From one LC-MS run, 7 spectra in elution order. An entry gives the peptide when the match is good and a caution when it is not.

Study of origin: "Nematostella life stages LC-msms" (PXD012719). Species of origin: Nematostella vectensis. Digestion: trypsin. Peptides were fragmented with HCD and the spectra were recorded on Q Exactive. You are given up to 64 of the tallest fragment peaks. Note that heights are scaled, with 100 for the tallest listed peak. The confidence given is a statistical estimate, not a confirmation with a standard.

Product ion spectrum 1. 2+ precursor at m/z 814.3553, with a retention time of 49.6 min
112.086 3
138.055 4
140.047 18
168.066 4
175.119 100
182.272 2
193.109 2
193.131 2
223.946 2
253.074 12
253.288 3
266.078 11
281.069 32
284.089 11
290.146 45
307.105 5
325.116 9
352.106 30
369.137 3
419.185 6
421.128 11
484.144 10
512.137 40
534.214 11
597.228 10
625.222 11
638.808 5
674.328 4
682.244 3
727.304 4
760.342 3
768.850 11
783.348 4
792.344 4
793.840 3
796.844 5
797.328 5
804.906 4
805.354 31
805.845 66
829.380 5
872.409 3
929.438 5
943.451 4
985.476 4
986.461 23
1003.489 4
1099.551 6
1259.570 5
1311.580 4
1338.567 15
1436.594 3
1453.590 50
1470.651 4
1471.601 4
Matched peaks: 112.09: Imm-R-NH3, 175.12: y1, 253.07: a2, 281.07: b2, 290.15: y2, 352.11: b3, 369.14: int(HAC[+57.0215]), 419.19: y3, 484.14: a4, 512.14: b4, 597.23: a5, 625.22: b5, 638.81: y11++, 674.33: y12++, 682.24: b6, 727.30: b13++, 805.35: p-H2O++, 805.85: p-NH3++, 872.41: y7-NH3, 929.44: y8-NH3, 985.48: y9-H2O, 986.46: y9-NH3, 1003.49: y9, 1099.55: y10-NH3, 1259.57: y11-NH3, 1338.57: b12, 1453.59: b13
Suggested sequence: C[+39.9949]HAC[+57.0215]IGGTNVREDR
Confidence: moderate, 75%
Could also be: none in contention

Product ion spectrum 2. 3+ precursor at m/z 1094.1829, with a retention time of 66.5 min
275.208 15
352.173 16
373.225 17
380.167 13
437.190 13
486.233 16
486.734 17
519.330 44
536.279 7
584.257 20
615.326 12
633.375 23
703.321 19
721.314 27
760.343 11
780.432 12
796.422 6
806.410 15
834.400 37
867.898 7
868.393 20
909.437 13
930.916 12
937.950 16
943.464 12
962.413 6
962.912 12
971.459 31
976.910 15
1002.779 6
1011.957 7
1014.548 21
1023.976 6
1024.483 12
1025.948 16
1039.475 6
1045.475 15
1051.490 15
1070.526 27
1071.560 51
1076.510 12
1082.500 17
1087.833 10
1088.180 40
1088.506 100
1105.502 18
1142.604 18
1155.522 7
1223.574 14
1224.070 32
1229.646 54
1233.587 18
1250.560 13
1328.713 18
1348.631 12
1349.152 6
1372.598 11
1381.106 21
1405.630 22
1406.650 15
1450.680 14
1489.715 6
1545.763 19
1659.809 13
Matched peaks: 275.21: y2, 352.17: a4, 373.23: int(PFK), 380.17: b4, 437.19: b5, 486.23: b9++, 486.73: b9++ M+1, 519.33: y4, 584.26: b6, 615.33: y11++, 633.38: y5, 703.32: b13++, 721.31: b7, 760.34: b14++, 780.43: y6, 806.41: a8, 834.40: b8, 867.90: b16++, 868.39: b16++ M+1, 937.95: y17++, 943.46: a9, 971.46: b9, 1014.55: y8, 1023.98: y19++, 1024.48: y19++ M+1, 1025.95: b19++, 1070.53: b10, 1071.56: y9, 1087.83: p-H2O+++, 1088.18: p-NH3+++, 1088.51: p-NH3+++ M+1, 1105.50: y20++, 1142.60: y10, 1223.57: y22++, 1224.07: y22++ M+1, 1229.65: y11, 1233.59: b11, 1250.56: b24++, 1328.71: y12, 1348.63: y24++, 1372.60: b26-NH3++, 1381.11: b26++, 1405.63: b13, 1450.68: y26++, 1545.76: y14, 1659.81: y15
Suggested sequence: AGNHGFHIHVYGDNTNGC[+57.0215]VSAGPHFNPFKK selected as M+1
Confidence: very strong, 99%
Could also be: none in contention
Elemental formula: C146H207N45O41S | Intensity explained: 84% | Protein match: Superoxide dismutase [Cu-Zn] (NEMVEDRAFT_v1g165732, A7S2P2) | Organism: Nematostella vectensis

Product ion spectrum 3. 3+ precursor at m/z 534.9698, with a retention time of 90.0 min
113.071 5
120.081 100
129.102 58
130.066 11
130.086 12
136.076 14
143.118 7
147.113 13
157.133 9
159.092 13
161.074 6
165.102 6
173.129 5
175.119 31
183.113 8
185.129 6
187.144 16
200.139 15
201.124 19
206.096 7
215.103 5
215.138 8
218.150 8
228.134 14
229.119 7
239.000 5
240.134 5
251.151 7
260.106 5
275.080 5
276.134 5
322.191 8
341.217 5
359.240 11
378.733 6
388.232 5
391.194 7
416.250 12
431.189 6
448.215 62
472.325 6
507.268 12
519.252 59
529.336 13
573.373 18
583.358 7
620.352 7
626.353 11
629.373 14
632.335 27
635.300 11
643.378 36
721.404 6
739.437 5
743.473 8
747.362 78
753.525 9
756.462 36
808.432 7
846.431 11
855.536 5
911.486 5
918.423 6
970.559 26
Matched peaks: 157.13: int(LA-CO), 173.13: int(SI-CO), 175.12: y1, 183.11: int(SI-H2O), 185.13: int(LA), 200.14: int(IN-CO), 201.12: int(SI), 215.10: int(VD), 228.13: int(IN), 229.12: int(DL), 322.19: b6++, 341.22: int(IIN), 378.73: b7++, 391.19: y3, 416.25: b4, 431.19: y4-NH3, 448.22: y4, 519.25: y5, 529.34: b5, 626.35: b6-NH3, 632.34: y6, 643.38: b6, 739.44: b7-NH3, 747.36: y7, 756.46: b7, 846.43: y8, 855.54: b8, 970.56: b9
Suggested sequence: KSSIINLVDLAGSER selected as M+1
Confidence: very strong, 99%
Could also be: none in contention
Elemental formula: C68H120N20O24 | Intensity explained: 54% | Protein match: Kinesin-like protein 6 (NEMVEDRAFT_v1g245960, A7SL10) | Organism: Nematostella vectensis

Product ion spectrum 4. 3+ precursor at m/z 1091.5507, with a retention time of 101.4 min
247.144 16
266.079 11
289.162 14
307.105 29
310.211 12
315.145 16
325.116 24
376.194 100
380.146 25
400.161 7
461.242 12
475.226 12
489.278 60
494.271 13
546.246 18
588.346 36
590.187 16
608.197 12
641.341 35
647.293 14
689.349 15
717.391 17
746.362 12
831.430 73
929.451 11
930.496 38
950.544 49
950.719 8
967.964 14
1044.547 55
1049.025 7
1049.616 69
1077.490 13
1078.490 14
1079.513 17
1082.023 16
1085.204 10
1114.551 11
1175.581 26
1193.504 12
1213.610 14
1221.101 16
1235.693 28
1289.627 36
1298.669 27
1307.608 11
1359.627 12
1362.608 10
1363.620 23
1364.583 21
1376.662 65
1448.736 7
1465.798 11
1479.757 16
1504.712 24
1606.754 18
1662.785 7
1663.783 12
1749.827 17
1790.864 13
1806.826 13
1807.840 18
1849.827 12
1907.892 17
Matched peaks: 289.16: y2, 310.21: int(PLV), 376.19: y3, 400.16: int(DHF), 489.28: y4, 494.27: b4, 588.35: y5, 641.34: b5, 717.39: y6, 831.43: y7, 930.50: y8, 950.54: b8, 1044.55: y9, 1049.03: b19++, 1049.62: b9, 1085.20: p-H2O+++, 1114.55: b20++, 1175.58: y10, 1221.10: b22++, 1235.69: b10, 1289.63: y11, 1359.63: y12-NH3, 1376.66: y12, 1448.74: b26++, 1465.80: b12, 1504.71: y13, 1662.79: y15, 1663.78: y15 M+1, 1749.83: y16, 1806.83: y17, 1807.84: y17 M+1, 1907.89: y18
Suggested sequence: LKDHFPLVVWQ[+0.9840]TGSGTQSNMNVNEVISNR selected as M+1
Confidence: moderate, 75%
Could also be: LKDHFPLVVWQTGSGTQSNMNVNEVISNR selected as M+2 (very weak, 15%)
Protein match: fumarate hydratase (NEMVEDRAFT_v1g237597, A7SYK1) | Organism: Nematostella vectensis

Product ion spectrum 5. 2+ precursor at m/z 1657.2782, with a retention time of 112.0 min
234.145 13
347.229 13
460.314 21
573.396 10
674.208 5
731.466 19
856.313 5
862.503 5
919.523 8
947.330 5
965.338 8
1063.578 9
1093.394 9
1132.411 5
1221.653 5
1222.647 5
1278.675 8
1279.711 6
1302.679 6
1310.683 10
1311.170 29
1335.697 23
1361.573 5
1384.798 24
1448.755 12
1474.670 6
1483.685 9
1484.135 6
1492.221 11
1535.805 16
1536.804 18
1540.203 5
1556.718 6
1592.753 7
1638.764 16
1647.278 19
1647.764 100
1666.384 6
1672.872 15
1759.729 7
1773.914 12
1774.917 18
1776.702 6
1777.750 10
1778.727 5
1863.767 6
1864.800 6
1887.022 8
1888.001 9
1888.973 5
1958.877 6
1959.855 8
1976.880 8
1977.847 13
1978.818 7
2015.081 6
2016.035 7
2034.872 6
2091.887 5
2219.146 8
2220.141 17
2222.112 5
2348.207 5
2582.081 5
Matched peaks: 234.15: y2, 347.23: y3, 460.31: y4, 573.40: y5, 674.21: b6-H2O, 731.47: y7, 862.50: y8, 919.52: y9, 947.33: b8-H2O, 965.34: b8, 1063.58: y11, 1093.39: b9, 1132.41: b10-H2O, 1221.65: y13, 1222.65: y25-NH3++, 1278.68: y14, 1311.17: y26++, 1335.70: y15, 1361.57: b27-H2O++, 1448.76: y16, 1474.67: b29-H2O++, 1483.69: y29-NH3++, 1492.22: y29++, 1535.81: y17, 1536.80: y17 M+1, 1540.20: b30++, 1556.72: y30++, 1647.76: p-H2O++, 1672.87: y18, 1759.73: b15-H2O, 1773.91: y19, 1774.92: y19 M+1, 1777.75: b15, 1887.02: y20, 1959.86: b17-H2O, 1977.85: b17, 2016.04: y21, 2034.87: b18, 2091.89: b19, 2220.14: y23, 2348.21: y24, 2582.08: b25
Suggested sequence: EAESC[+57.0215]DC[+57.0215]IQGFQ[+0.9840]LTHSLGGGTGSGMGTLLISK selected as M+1
Confidence: weak, 45%
Could also be: EAESC[+57.0215]DC[+57.0215]IQGFQLTHSLGGGTGSGMGTLLISK selected as M+2 (very weak, 20%); EAESC[+57.0215]DC[+57.0215]LQGFQLTHSLGGGTGSGMGTLLISK selected as M+2 (very weak, 20%)

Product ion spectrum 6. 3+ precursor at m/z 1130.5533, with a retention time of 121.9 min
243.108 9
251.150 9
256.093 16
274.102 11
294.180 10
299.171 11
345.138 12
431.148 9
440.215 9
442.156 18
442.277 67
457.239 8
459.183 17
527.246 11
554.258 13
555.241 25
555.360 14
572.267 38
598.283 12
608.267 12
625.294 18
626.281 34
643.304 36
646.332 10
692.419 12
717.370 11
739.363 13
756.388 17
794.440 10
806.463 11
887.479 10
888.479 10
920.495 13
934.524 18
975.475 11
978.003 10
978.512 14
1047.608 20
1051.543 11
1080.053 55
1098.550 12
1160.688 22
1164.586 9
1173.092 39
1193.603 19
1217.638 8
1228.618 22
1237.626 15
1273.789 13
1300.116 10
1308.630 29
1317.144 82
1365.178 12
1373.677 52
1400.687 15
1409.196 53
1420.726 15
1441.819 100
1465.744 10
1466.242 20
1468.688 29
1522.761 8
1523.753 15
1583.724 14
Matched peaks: 243.11: int(QN), 251.15: int(HL), 256.09: b3-H2O, 274.10: b3, 299.17: int(ANL), 345.14: b4, 442.16: b5-NH3, 442.28: y4, 459.18: b5, 554.26: b6-H2O, 555.24: b6-NH3, 555.36: y5, 572.27: b6, 625.29: b7-H2O, 626.28: b7-NH3, 643.30: b7, 692.42: y6, 739.36: b8-NH3, 756.39: b8, 806.46: y7, 920.50: y16++, 934.52: y8, 978.00: y17++, 978.51: y17++ M+1, 1047.61: y9, 1051.54: y18++, 1080.05: y19++, 1160.69: y10, 1164.59: y20-NH3++, 1173.09: y20++, 1228.62: y21-NH3++, 1308.63: y22-NH3++, 1317.14: y22++, 1365.18: y23-NH3++, 1373.68: y23++, 1400.69: y24-NH3++, 1409.20: y24++, 1465.74: y25++, 1466.24: y25++ M+1, 1522.76: y26++
Suggested sequence: DTGANLAIC[+57.0215]QWGFDDEANHLLLQNHLPAVR selected as M+1
Confidence: very strong, 99%
Could also be: none in contention
Elemental formula: C148H226N44O46S | Intensity explained: 71%

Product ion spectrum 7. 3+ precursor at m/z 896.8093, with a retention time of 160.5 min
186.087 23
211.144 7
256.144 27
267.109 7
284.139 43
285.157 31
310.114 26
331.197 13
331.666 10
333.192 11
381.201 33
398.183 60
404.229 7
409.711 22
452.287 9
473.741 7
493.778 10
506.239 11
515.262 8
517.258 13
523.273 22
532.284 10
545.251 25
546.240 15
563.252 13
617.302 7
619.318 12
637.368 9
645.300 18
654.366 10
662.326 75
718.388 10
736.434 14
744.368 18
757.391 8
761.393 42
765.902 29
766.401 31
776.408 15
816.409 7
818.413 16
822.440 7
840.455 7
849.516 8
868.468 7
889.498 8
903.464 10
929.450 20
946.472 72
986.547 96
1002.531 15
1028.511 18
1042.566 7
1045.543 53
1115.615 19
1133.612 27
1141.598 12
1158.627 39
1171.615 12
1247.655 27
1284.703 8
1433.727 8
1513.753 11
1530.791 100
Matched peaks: 186.09: int(GQ), 211.14: int(IP), 256.14: int(PW-CO), 284.14: int(PW), 285.16: int(VGQ), 310.11: b2, 331.67: b6++, 333.19: y2, 381.20: b7++, 398.18: int(PWN), 404.23: y3, 409.71: b8++, 452.29: int(PVGVV), 473.74: b9++, 493.78: y8++, 506.24: b4, 515.26: y4-NH3, 523.27: b10++, 532.28: y4, 545.25: b5-H2O, 563.25: b5, 654.37: int(PLLMQA), 662.33: b6, 757.39: y12-NH3++, 761.39: b7, 765.90: y12++, 766.40: y12++ M+1, 776.41: y6, 818.41: b8, 822.44: y13++, 889.50: y7, 929.45: b9-NH3, 946.47: b9, 986.55: y8, 1028.51: b10-NH3, 1045.54: b10, 1133.61: y9, 1141.60: b11-NH3, 1158.63: b11, 1247.66: y10, 1433.73: y11, 1513.75: y12-NH3, 1530.79: y12
Suggested sequence: [+43.0058]-HEPVGVVGQVIPWNFPLLMQAWK
Confidence: strong, 85%
Could also be: none in contention
Elemental formula: C128H190N32O30S | Intensity explained: 83% | Protein match: Aldehyde dehydrogenase domain-containing protein (NEMVEDRAFT_v1g179476, A7RLS5) | Organism: Nematostella vectensis